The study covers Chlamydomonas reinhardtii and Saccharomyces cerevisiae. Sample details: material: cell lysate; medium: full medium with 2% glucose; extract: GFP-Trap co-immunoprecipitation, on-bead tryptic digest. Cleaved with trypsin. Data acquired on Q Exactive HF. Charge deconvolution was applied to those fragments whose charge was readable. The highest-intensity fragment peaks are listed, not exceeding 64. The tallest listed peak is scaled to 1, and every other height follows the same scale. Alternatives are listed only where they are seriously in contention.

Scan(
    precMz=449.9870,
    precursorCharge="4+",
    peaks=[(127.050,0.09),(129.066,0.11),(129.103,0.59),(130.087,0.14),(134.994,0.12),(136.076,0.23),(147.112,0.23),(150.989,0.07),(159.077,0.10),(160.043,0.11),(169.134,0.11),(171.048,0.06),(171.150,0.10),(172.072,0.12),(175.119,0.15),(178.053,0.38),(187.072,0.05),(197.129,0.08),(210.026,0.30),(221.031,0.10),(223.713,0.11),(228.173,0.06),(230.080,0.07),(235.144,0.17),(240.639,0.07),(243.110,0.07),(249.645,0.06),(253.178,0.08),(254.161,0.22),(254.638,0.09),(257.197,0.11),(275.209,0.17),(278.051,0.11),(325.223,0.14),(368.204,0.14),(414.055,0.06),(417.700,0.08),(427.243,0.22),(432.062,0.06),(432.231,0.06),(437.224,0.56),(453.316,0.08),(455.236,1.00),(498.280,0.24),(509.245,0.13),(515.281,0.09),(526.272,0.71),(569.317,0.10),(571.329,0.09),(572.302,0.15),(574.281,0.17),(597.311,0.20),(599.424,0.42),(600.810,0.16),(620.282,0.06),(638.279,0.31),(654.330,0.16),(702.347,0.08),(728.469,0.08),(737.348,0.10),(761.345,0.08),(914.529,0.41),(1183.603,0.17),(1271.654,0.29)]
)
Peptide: RPNSAAGNDGEEPVKKK
Assignment confidence: 99%
Calculated mass: 1795.9177 Da; Error: +0.7 ppm; Cleavages seen: 12 of 16; From protein: Nucleolar protein 6 (NOP6, Q07623); Stretches of unproven order: R1-P2, G10-E11, P13-K15
Peak labels:
m/z 129.066: internal AG
m/z 129.103: y1-H2O
m/z 130.087: y1-NH3
m/z 147.112: y1
m/z 159.077: internal SA
m/z 169.134: internal PV-CO
m/z 172.072: internal GN
m/z 187.072: internal GE
m/z 197.129: internal PV
m/z 243.110: internal AGN
m/z 254.161: b2
m/z 254.638: b5-H2O++
m/z 257.197: y2-H2O
m/z 275.209: y2
m/z 325.223: internal PVK
m/z 368.204: b3
m/z 427.243: a4
m/z 437.224: b4-H2O
m/z 453.316: internal PVKK
m/z 455.236: b4
m/z 498.280: a5
m/z 509.245: b5-NH3
m/z 515.281: y9++
m/z 526.272: b5
m/z 569.317: a6
m/z 572.302: y10++
m/z 597.311: b6
m/z 599.424: y5
m/z 600.810: y11++
m/z 654.330: b7
m/z 728.469: y6
m/z 914.529: y8
m/z 1183.603: y11-NH3
m/z 1271.654: y12